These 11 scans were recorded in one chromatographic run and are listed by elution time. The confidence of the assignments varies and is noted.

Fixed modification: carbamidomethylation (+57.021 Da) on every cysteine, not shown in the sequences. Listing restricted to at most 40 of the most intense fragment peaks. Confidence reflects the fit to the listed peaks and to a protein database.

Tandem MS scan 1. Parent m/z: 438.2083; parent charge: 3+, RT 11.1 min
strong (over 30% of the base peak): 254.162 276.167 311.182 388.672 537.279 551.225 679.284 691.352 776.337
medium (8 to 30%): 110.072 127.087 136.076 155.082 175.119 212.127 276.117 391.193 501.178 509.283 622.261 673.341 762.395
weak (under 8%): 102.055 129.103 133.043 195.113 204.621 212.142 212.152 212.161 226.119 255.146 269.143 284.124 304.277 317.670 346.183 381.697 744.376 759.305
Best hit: RPGPEPGACDTR
Posterior probability: 99%
From protein: Voltage-dependent T-type calcium channel subunit alpha-1H (CACNA1H, O95180)
Position in protein: 538-549
Species: Homo sapiens
Explained peaks: 537.279 -> b5; 276.167 -> y2; 388.672 -> y7++; 679.284 -> y6; 776.337 -> y7; 254.162 -> b2; 551.225 -> y4; 691.352 -> b7; 311.182 -> b3; 509.283 -> a5; 622.261 -> y5; 501.178 -> int(PGACD); 155.082 -> int(PG); 391.193 -> y3; 673.341 -> b7-H2O; 276.117 -> y4++; 127.087 -> int(PG-CO); 762.395 -> b8; 175.119 -> y1; 133.043 -> imm. C(cam); 381.697 -> b8++; 346.183 -> b7++; 204.621 -> b4++; 317.670 -> b6++; 284.124 -> int(GPE); 102.055 -> imm. E; 226.119 -> int(PGA); 269.143 -> b5++; 759.305 -> y7-NH3; 744.376 -> b8-H2O

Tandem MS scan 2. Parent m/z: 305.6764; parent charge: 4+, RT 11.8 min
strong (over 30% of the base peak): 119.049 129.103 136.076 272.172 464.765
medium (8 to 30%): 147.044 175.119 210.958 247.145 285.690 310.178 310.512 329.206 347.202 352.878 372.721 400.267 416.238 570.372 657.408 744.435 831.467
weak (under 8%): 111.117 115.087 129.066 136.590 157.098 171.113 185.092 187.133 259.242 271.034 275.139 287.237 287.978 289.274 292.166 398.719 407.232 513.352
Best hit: YKPSSSGLKPR
Posterior probability: 99%
From protein: Homeodomain-interacting protein kinase 1 (HIPK1, Q86Z02)
Position in protein: 920-930
Species: Homo sapiens
Explained peaks: 136.076 -> imm. Y; 272.172 -> y2; 464.765 -> y9++; 329.206 -> y6++; 352.878 -> y10+++; 416.238 -> y8++; 400.267 -> y3; 285.690 -> y5++; 175.119 -> y1; 372.721 -> y7++; 831.467 -> y8; 570.372 -> y5; 657.408 -> y6; 310.512 -> y9+++ iso1; 744.435 -> y7; 310.178 -> y9+++; 513.352 -> y4; 407.232 -> y8-H2O++; 185.092 -> int(PS); 171.113 -> int(GL); 275.139 -> b2-NH3; 157.098 -> int(PS-CO); 136.590 -> y2++; 292.166 -> b2

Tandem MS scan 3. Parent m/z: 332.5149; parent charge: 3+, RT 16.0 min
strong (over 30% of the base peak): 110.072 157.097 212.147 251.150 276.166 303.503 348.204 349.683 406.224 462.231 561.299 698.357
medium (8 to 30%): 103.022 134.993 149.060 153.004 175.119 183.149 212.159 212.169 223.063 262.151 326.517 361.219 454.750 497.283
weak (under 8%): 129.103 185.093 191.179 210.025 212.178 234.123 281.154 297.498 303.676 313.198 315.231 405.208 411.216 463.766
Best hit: SPLHVGETR
Posterior probability: 99%
From protein: Transcription intermediary factor 1-alpha (TRIM24, O15164)
Position in protein: 811-819
Species: Homo sapiens
Explained peaks: 110.072 -> imm. H; 462.231 -> y4; 561.299 -> y5; 303.503 -> y8+++; 349.683 -> y6++; 406.224 -> y7++; 276.166 -> y2; 157.097 -> a2; 698.357 -> y6; 251.150 -> int(LH); 348.204 -> int(PLH); 454.750 -> y8++; 175.119 -> y1; 411.216 -> b8++; 185.093 -> b2; 405.208 -> y3; 281.154 -> y5++

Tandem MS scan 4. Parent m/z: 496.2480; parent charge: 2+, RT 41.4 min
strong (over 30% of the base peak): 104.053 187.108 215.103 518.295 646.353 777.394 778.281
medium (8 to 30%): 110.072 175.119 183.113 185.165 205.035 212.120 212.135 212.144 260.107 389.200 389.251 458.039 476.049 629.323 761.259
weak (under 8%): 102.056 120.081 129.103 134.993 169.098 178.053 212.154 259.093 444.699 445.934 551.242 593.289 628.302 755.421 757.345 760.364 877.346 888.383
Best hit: DVMQETIR
Posterior probability: 99%
Explained peaks: 187.108 -> a2; 777.394 -> y6; 646.353 -> y5; 518.295 -> y4; 215.103 -> b2; 104.053 -> imm. M; 175.119 -> y1; 260.107 -> int(MQ); 629.323 -> y5-NH3; 389.251 -> y3; 389.200 -> y6++; 102.056 -> imm. E; 760.364 -> y6-NH3

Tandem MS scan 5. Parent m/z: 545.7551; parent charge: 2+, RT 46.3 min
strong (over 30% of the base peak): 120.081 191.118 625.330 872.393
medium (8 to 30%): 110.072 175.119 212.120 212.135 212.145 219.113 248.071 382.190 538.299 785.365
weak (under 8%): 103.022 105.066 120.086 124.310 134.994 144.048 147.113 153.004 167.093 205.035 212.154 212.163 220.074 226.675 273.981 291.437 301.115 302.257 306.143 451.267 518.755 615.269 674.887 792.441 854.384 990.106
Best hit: AFSCSSYIR
Posterior probability: 99%
Explained peaks: 872.393 -> y7; 191.118 -> a2; 120.081 -> imm. F; 625.330 -> y5; 785.365 -> y6; 219.113 -> b2; 538.299 -> y4; 175.119 -> y1; 248.071 -> int(SC); 854.384 -> y7-H2O; 220.074 -> int(SC-CO); 306.143 -> b3; 451.267 -> y3

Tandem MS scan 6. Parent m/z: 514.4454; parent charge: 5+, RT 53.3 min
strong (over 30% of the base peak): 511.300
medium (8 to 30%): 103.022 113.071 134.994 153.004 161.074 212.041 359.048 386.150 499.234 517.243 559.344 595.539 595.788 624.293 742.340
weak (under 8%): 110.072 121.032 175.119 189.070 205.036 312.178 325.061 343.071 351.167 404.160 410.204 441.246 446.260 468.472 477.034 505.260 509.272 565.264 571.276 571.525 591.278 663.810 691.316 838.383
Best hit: GMPPQSVVCKPQEPGHFYSEHR isolated at M+1
Posterior probability: 90%
From protein: Angiomotin (AMOT, Q4VCS5)
Position in protein: 246-267
Species: Homo sapiens
Explained peaks: 742.340 -> y12++; 161.074 -> a2; 624.293 -> y15+++; 110.072 -> imm. H; 565.264 -> y9++; 838.383 -> y6; 691.316 -> y5; 189.070 -> b2; 175.119 -> y1; 312.178 -> y2

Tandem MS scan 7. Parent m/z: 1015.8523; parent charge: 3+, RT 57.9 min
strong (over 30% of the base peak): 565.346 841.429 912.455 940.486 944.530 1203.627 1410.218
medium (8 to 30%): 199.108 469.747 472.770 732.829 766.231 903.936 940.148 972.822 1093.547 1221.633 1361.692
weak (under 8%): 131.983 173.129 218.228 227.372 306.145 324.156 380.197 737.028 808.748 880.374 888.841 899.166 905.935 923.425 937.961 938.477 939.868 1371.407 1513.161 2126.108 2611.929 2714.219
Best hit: EPPPPGRQPPPAPPEQADGNAPGPQPPPVR isolated at M+1
Posterior probability: 60%
Could also be: another sequence or form (prob. 40%)
Explained peaks: 912.455 -> y18++; 940.486 -> y28+++ iso1; 1203.627 -> b12-H2O; 944.530 -> y9; 565.346 -> y5; 841.429 -> b8-H2O; 940.148 -> y28+++; 472.770 -> y9++; 1093.547 -> y22++; 1221.633 -> b12; 469.747 -> b9-H2O++; 903.936 -> y18-NH3++; 199.108 -> a2; 938.477 -> b9-H2O; 306.145 -> b3-H2O; 324.156 -> b3

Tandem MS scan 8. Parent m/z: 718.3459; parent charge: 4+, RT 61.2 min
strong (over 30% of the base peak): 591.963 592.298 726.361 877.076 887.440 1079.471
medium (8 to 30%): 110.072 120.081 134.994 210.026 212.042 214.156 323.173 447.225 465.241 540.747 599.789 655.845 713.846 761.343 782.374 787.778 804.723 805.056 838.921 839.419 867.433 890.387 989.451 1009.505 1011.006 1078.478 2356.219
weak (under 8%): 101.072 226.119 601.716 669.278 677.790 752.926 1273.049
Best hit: QLSEPCHPFPPQPGVPGDNRPSYHR isolated at M+1
Posterior probability: 90%
From protein: ETS translocation variant 5 (ETV5, P41161)
Position in protein: 221-245
Species: Homo sapiens
Explained peaks: 592.298 -> y16+++ iso1; 726.361 -> y13++; 591.963 -> y16+++; 887.440 -> y16++; 1079.471 -> b9-NH3; 805.056 -> y21+++ iso1; 599.789 -> y10++; 465.241 -> y7++; 839.419 -> y15++ iso1; 323.173 -> int(PPQ); 1078.478 -> b9-H2O; 1009.505 -> y18++; 120.081 -> imm. F; 110.072 -> imm. H; 838.921 -> y15++; 713.846 -> precursor-NH3++++; 214.156 -> a2; 804.723 -> y21+++; 226.119 -> int(PQ); 101.072 -> a1

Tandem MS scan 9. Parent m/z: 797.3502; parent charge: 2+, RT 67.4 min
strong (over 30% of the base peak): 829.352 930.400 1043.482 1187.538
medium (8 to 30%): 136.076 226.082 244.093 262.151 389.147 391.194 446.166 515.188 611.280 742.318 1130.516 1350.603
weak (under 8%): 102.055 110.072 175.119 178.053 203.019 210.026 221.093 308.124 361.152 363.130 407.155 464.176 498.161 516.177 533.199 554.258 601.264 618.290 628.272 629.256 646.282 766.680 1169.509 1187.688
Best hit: ENYGSITSMGYESR
Posterior probability: 99%
From protein: Zinc finger protein with KRAB and SCAN domains 5 (ZKSCAN5, Q9Y2L8)
Position in protein: 249-262
Species: Homo sapiens
Explained peaks: 930.400 -> y8; 1187.538 -> y11; 829.352 -> y7; 1043.482 -> y9; 611.280 -> y5; 1130.516 -> y10; 136.076 -> imm. Y; 244.093 -> b2; 742.318 -> y6; 226.082 -> b2-H2O; 446.166 -> b4-H2O; 389.147 -> b3-H2O; 1350.603 -> y12; 262.151 -> y2; 391.194 -> y3; 533.199 -> b5-H2O; 554.258 -> y4; 407.155 -> b3; 646.282 -> b6-H2O; 102.055 -> a1; 221.093 -> int(YG); 308.124 -> int(YGS); 464.176 -> b4; 175.119 -> y1

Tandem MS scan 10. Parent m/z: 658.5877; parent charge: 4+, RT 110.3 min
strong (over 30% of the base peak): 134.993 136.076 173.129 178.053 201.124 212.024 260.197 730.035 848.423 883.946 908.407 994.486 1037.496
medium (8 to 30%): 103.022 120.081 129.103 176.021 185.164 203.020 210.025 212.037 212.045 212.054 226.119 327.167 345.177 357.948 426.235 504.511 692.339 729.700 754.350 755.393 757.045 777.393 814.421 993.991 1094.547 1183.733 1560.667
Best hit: GSVTVLSGYAADEITHCIRPQDIK isolated at M+1
Posterior probability: 90%
From protein: RNA demethylase ALKBH5 (ALKBH5, Q6P6C2)
Position in protein: 251-274
Species: Homo sapiens
Explained peaks: 883.946 -> y15++; 730.035 -> y19+++ iso1; 1037.496 -> y18++; 260.197 -> y2; 994.486 -> y17++ iso1; 848.423 -> y14++; 136.076 -> imm. Y; 426.235 -> b5-H2O; 327.167 -> b4-H2O; 226.119 -> b3-H2O; 729.700 -> y19+++; 129.103 -> y1-H2O; 993.991 -> y17++; 755.393 -> y12++; 345.177 -> b4

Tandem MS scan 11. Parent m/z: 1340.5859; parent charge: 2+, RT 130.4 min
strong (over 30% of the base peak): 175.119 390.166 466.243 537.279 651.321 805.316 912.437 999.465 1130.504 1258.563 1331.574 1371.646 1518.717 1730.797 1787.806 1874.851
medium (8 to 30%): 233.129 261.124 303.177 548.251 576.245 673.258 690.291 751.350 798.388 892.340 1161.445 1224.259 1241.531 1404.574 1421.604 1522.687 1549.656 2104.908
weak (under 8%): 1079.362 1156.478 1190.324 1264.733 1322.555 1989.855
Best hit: PYEWNDSGPDFIQMSNFNAYQR isolated at M+1
Posterior probability: 90%
From protein: RB-associated KRAB zinc finger protein (RBAK, Q9NYW8)
Position in protein: 232-253
Species: Homo sapiens
Explained peaks: 1258.563 -> y10; 999.465 -> y8; 390.166 -> b3; 1130.504 -> y9; 651.321 -> y5; 1331.574 -> precursor-NH3++; 805.316 -> b6; 912.437 -> y7; 1787.806 -> y15; 466.243 -> y3; 1730.797 -> y14; 1371.646 -> y11; 537.279 -> y4; 175.119 -> y1; 1518.717 -> y12; 1874.851 -> y16; 751.350 -> y12-NH3++; 1421.604 -> b12; 261.124 -> b2; 576.245 -> b4; 798.388 -> y6; 690.291 -> b5; 303.177 -> y2; 1161.445 -> b10; 233.129 -> a2; 892.340 -> b7; 1404.574 -> b12-NH3; 548.251 -> a4; 1549.656 -> b13; 673.258 -> b5-NH3; 1241.531 -> y10-NH3

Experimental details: The sample material stems from Homo sapiens. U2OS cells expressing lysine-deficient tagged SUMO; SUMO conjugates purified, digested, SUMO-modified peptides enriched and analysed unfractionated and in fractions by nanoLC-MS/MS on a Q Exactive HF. Sample conditions: strain: U2OS; material: cells; method: Q Exactive HF. Proteolysis was carried out with trypsin. The peptide ions were fragmented by HCD.